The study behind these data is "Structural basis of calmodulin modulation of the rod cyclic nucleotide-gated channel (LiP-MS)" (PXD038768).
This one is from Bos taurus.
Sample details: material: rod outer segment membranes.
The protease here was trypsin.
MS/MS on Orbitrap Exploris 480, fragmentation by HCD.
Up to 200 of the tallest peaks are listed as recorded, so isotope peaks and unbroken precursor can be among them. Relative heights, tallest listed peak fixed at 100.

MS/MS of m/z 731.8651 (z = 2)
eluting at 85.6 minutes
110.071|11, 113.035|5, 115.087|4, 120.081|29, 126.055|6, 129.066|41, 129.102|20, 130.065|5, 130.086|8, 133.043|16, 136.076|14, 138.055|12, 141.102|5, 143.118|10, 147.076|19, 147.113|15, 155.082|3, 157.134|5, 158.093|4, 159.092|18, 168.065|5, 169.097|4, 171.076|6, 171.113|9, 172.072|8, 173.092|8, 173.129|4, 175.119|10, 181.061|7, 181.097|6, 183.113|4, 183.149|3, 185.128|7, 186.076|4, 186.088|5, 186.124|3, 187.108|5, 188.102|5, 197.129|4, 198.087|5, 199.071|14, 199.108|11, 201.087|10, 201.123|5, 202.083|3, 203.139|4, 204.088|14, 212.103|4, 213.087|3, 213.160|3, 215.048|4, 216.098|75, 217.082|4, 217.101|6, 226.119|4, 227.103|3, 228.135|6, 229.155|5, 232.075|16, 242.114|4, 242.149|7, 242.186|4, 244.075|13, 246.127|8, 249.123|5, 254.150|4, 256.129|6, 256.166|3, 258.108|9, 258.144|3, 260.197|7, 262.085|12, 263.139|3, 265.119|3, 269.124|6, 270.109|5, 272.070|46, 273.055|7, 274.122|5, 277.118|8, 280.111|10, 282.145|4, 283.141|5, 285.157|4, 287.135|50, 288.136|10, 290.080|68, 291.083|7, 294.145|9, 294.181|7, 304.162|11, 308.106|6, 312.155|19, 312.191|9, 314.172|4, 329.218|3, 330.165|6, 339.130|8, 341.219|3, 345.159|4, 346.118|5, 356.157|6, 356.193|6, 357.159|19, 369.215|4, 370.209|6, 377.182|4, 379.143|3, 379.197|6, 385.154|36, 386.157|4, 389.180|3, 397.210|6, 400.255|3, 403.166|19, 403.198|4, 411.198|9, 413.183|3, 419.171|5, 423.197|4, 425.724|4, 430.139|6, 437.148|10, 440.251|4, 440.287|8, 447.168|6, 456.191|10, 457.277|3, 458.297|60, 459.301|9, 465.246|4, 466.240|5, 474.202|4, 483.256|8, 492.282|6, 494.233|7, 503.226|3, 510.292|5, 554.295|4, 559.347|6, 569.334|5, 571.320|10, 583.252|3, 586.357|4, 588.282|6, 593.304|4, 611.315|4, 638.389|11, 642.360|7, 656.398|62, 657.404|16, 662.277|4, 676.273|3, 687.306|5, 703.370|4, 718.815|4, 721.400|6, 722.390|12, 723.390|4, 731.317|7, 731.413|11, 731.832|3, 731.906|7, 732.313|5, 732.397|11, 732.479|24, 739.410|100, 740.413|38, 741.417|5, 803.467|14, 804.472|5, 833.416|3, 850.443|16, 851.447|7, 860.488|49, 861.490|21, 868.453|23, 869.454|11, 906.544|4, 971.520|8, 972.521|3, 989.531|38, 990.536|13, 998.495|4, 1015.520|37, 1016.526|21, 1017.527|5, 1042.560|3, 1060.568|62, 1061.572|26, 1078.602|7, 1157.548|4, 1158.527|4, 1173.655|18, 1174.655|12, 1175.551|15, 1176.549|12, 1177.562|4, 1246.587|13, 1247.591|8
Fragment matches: y1 = 147.113; y2 = 260.197; y4 = 458.297; y5 = 559.347; y6 = 656.398; y7 = 803.467; y8 = 860.488; y9 = 989.531; y10 = 1060.568; y11 = 1173.655; b2 = 290.080; b3 = 403.166; b4 = 474.202; y1-H2O = 129.102; y1-NH3 = 130.086; y2-H2O = 242.186; y4-H2O = 440.287; y6-H2O = 638.389; y9-H2O = 971.520; y10-H2O = 1042.560; b2-H2O = 272.070; b3-H2O = 385.154; b4-H2O = 456.191; a2 = 262.085; int(AEG) = 258.108; int(PTI-H2O) = 294.181; int(PTI) = 312.191; int(IAE) = 314.172; int(C(+57.02)IA) = 345.159; int(PTPT) = 397.210; int(GFPT) = 403.198; int(PTPTI) = 510.292; immonium F = 120.081; immonium C(cam) = 133.043; b2 13C = 291.083; b3-H2O 13C = 386.157; y4 13C = 459.301; y6 13C = 657.404; y7 13C = 804.472; y8 13C = 861.490; y9-H2O 13C = 972.521; y9 13C = 990.536; y10 13C = 1061.572; y11 13C = 1174.655
Rank 1: EC(+57.02)IAEGFPTPTIK
Chance of being right: 99%
Could also be: n/a
Mods: carbamidomethylation on C2
Calculated monoisotopic mass: 1461.7174 Da
Intensity explained: 37%
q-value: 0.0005
Protein match: Neural cell adhesion molecule L1 (L1CAM, A0A3Q1MLS9)
Residues: 401-413
Taxon: Bos taurus
Neutral mass: 1461.716 Da
Residues the ladder does not order: E1-C2, P10-T11